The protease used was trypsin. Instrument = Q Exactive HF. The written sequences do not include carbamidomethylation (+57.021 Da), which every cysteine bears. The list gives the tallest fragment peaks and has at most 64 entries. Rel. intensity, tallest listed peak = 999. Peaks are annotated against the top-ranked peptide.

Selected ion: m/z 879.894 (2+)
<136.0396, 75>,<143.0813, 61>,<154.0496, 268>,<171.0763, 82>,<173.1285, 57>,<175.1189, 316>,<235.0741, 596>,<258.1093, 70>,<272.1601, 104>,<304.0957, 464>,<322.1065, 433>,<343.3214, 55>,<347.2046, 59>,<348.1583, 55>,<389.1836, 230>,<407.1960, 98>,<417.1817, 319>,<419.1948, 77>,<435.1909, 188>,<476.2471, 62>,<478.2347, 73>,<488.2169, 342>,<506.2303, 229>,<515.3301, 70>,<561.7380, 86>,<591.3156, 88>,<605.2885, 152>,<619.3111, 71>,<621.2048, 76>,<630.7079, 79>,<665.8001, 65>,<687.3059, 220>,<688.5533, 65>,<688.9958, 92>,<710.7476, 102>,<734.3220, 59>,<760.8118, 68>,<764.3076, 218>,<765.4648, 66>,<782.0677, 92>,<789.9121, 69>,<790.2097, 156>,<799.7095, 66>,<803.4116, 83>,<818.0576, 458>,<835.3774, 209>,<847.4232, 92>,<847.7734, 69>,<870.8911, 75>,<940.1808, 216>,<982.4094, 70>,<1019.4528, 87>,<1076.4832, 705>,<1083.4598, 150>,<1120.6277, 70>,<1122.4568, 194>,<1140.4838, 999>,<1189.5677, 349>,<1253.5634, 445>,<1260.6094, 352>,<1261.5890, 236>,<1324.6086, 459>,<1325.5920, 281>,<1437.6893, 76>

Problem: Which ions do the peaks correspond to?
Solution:
m/z 171.0763: b2-CH4SO
m/z 175.1189: y1
m/z 235.0741: b2
m/z 258.1093: b3-CH4SO
m/z 272.1601: int. SLA
m/z 304.0957: b3-H2O
m/z 322.1065: b3
m/z 347.2046: y3
m/z 348.1583: int. M(+15.99)SL
m/z 407.1960: a4
m/z 417.1817: b4-H2O
m/z 419.1948: int. M(+15.99)SLA
m/z 435.1909: b4
m/z 476.2471: y4
m/z 478.2347: a5
m/z 488.2169: b5-H2O
m/z 506.2303: b5
m/z 561.7380: y10-H2O^2+
m/z 591.3156: a6
m/z 605.2885: y5
m/z 619.3111: b6
m/z 835.3774: y7
m/z 870.8911: p-H2O^2+
m/z 982.4094: y8
m/z 1076.4832: y10-CH4SO
m/z 1083.4598: y9
m/z 1140.4838: y10
m/z 1189.5677: y11-CH4SO
m/z 1253.5634: y11
m/z 1260.6094: y12-CH4SO
m/z 1324.6086: y12
m/z 1437.6893: y13

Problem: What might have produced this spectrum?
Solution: SM(+15.99)SLALGTM(+15.99)TEEETAR - 99%

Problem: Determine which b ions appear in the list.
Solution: b2, b3, b4, b5 and b6.

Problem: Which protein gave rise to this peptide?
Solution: Ankyrin repeat domain-containing protein 63 (Ankrd63, A2ARS0), residues 266 to 281.